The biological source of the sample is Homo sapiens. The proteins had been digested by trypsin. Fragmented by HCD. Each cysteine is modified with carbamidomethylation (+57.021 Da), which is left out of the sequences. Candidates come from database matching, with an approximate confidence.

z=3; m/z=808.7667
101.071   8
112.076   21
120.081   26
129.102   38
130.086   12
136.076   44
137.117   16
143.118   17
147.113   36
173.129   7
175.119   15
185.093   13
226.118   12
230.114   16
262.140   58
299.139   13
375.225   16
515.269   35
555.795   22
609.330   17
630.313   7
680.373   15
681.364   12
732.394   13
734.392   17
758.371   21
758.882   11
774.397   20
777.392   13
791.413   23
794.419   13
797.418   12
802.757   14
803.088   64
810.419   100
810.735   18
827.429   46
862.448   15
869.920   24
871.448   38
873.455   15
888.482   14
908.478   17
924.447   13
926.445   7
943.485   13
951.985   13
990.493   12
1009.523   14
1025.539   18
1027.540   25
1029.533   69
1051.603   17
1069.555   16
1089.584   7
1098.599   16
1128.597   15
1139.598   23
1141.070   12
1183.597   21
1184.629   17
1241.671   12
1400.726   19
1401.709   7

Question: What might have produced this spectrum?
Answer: TEEREQ[Deamidated]IKLLNNKFASFIDK (confidence 98%)

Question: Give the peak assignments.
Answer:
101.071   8 ?
112.076   21 ?
120.081   26 imm(F)
129.102   38 y1-H2O
130.086   12 y1-NH3
136.076   44 ?
137.117   16 ?
143.118   17 ?
147.113   36 y1
173.129   7 ?
175.119   15 ?
185.093   13 ?
226.118   12 ?
230.114   16 ?
262.140   58 y2
299.139   13 ?
375.225   16 y3
515.269   35 ?
555.795   22 b9-H2O 2+
609.330   17 y5
630.313   7 ?
680.373   15 y6
681.364   12 ?
732.394   13 ?
734.392   17 ?
758.371   21 ?
758.882   11 ?
774.397   20 ?
777.392   13 ?
791.413   23 ?
794.419   13 ?
797.418   12 ?
802.757   14 prec-H2O 3+
803.088   64 prec-NH3 3+
810.419   100 y7-NH3
810.735   18 ?
827.429   46 y7
862.448   15 ?
869.920   24 ?
871.448   38 ?
873.455   15 ?
888.482   14 ?
908.478   17 b15 2+
924.447   13 ?
926.445   7 ?
943.485   13 b16-NH3 2+
951.985   13 b16 2+
990.493   12 ?
1009.523   14 ?
1025.539   18 b17 2+
1027.540   25 ?
1029.533   69 ?
1051.603   17 ?
1069.555   16 y9
1089.584   7 ?
1098.599   16 ?
1128.597   15 b9
1139.598   23 b19 2+
1141.070   12 ?
1183.597   21 y10
1184.629   17 ?
1241.671   12 b10
1400.726   19 ?
1401.709   7 ?

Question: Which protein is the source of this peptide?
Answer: Keratin, type II cytoskeletal 4 (KRT4, P19013), residues 135 to 154.